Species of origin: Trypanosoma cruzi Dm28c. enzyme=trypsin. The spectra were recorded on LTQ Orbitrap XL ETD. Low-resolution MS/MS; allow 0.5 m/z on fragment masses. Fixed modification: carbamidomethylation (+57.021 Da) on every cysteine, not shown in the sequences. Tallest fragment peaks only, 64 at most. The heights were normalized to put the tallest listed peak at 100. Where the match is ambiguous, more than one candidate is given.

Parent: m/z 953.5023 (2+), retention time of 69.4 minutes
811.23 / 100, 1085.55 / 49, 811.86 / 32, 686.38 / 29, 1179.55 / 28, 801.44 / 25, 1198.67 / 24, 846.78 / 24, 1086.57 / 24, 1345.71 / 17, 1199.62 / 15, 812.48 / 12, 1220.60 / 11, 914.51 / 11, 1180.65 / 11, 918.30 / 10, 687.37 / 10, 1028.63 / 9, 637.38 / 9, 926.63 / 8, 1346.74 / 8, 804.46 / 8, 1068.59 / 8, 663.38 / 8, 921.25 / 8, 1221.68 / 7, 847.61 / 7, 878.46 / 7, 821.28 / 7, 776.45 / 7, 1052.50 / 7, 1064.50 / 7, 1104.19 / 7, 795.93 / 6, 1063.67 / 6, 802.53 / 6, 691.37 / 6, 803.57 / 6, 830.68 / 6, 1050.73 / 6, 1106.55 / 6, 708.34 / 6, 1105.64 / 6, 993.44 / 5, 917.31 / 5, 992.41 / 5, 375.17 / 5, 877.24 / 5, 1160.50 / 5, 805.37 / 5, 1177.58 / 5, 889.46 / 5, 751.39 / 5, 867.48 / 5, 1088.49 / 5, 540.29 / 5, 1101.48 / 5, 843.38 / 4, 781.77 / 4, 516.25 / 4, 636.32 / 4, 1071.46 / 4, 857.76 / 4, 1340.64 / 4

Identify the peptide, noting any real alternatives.
- LGENFFLGNIDPTIVEK (confidence 99%)

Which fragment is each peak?
375.17 (y3), 686.38 (y6), 687.37 (y6 M+1), 691.37 (b6-NH3), 708.34 (b6), 801.44 (y7), 802.53 (y7 M+1), 804.46 (b7-NH3), 805.37 (b7-NH3 M+1), 821.28 (b7), 878.46 (b8), 914.51 (y8), 992.41 (b9), 1028.63 (y9), 1068.59 (y10-NH3), 1085.55 (y10), 1086.57 (y10 M+1), 1088.49 (b10-NH3), 1105.64 (b10), 1198.67 (y11), 1199.62 (y11 M+1), 1220.60 (b11), 1221.68 (b11 M+1), 1345.71 (y12), 1346.74 (y12 M+1)